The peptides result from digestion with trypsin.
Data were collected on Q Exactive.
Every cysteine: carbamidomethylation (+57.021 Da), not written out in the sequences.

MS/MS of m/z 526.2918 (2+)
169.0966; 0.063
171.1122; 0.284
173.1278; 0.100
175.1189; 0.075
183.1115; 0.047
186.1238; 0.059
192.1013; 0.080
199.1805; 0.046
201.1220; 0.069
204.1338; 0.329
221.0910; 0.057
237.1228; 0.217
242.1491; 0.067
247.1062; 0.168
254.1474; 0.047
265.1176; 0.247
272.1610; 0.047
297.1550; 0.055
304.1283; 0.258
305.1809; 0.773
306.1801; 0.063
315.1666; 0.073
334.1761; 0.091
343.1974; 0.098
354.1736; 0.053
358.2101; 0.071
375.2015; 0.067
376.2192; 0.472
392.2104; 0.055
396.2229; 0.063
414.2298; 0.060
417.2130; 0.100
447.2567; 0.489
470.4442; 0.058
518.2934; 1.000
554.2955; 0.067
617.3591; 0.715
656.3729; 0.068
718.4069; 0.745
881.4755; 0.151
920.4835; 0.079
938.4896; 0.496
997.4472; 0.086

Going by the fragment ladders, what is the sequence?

Charge 2+ and m/z 526.2918 put the neutral mass of the precursor at 1050.569 Da.

We read the y series from the C-terminus, starting from water plus a proton (19.018):
y2 204.1338: +185.1160 = a gap, perhaps G + K
y3 305.1809: +101.0471 = T
y4 376.2192: +71.0383 = A
y5 447.2567: +71.0375 = A
y6 518.2934: +71.0367 = A
y7 617.3591: +99.0657 = V
y8 718.4069: +101.0478 = T
y9 881.4755: +163.0686 = Y
y10 938.4896: +57.0141 = G
Difference between MH+ and the last y ion: 113.09 = L/I

b series, read from the N-terminus, starting from a proton (1.007):
b2 171.1122: +170.1049 = a gap, perhaps A + V, or G + L/I
b3 334.1761: +163.0639 = Y

That gives LGYTVAAAT<185.1160>; these steps do not settle the rest. Mass does not tell L from I, so L stands for either.

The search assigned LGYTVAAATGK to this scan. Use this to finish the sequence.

185.1160 Da is GK, whose residues add up to 185.116.
Calculated mass 1050.571 Da; observed 1050.569 Da.

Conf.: 99%
Labelled peaks:
mz,ion
171.1122,b2
173.1278,internal-TV-CO
183.1115,internal-TV-H2O
186.1238,y2-H2O
201.1220,internal-TV
204.1338,y2
221.0910,internal-GY
237.1228,internal-YT-CO
242.1491,internal-VAA
247.1062,internal-YT-H2O
254.1474,internal-TVA-H2O
265.1176,internal-YT
272.1610,internal-TVA
305.1809,y3
306.1801,a3
315.1666,internal-AAAT
334.1761,b3
343.1974,internal-TVAA
358.2101,y4-H2O
376.2192,y4
417.2130,b4-H2O
447.2567,y5
518.2934,y6
617.3591,y7
718.4069,y8
881.4755,y9
920.4835,y10-H2O
938.4896,y10